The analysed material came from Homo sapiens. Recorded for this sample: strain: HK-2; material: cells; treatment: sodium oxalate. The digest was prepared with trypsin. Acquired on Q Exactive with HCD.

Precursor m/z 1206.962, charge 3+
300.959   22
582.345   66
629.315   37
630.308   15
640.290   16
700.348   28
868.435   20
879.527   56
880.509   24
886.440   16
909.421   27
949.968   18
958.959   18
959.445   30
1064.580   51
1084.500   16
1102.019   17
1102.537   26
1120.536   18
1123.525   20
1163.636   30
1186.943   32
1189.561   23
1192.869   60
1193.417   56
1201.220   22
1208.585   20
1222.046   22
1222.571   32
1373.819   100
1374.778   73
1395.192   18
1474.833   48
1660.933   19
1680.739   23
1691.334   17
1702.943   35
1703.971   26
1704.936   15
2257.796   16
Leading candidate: HTFSGVASVESSSGEAFHVGK(+43.01)TPIVGQPSIPGGPVR, probability 0.40; else other, probability 0.60
Fragment annotation: 582.345 y6; 629.315 b6; 700.348 b7; 868.435 b9-H2O; 886.440 b9; 909.421 b18²⁺; 958.959 b19²⁺; 1064.580 y11; 1084.500 b11-H2O; 1102.537 b11; 1123.525 b22²⁺; 1163.636 y12; 1189.561 b12; 1474.833 y15; 1680.739 b17; 1702.943 y17